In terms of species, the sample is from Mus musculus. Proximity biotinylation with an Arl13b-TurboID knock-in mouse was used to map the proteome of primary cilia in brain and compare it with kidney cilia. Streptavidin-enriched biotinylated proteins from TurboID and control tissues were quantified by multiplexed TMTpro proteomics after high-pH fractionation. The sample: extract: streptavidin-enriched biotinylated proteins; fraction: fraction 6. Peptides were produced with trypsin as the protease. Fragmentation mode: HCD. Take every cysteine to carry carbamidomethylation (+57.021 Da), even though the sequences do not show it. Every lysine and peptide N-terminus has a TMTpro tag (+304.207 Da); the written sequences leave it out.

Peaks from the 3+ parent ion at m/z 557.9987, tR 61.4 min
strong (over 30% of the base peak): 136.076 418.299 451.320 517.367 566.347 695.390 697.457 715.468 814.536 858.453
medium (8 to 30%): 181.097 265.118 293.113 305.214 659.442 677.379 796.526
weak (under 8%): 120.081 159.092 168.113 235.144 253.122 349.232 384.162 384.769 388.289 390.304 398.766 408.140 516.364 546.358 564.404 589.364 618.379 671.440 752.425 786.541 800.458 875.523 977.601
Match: IVPTVYEDK - 0.99
Mods: only the fixed ones | Chemical formula: C65[13C]14H128N12[15N]4O22 | Intensity explained: 84% | Backbone bonds with an ion: 7 of 8 | Source protein: Endoplasmic reticulum-Golgi intermediate compartment protein 1 (Ergic1, Q9DC16) | Residues: 191-199 | Organism: Mus musculus | Observed mass: 1670.974 Da
Explained peaks: 136.076: imm(Y) | 265.118: internal YE-CO | 293.113: internal YE | 305.214: whole tag | 390.304: a1+ | 408.140: internal YED | 418.299: b1+ | 451.320: y1+ | 517.367: b2+ | 566.347: y2+ | 677.379: y3-H2O+ | 695.390: y3+ | 697.457: b4-H2O+ | 715.468: b4+ | 786.541: a5+ | 796.526: b5-H2O+ | 814.536: b5+ | 858.453: y4+ | 977.601: b6+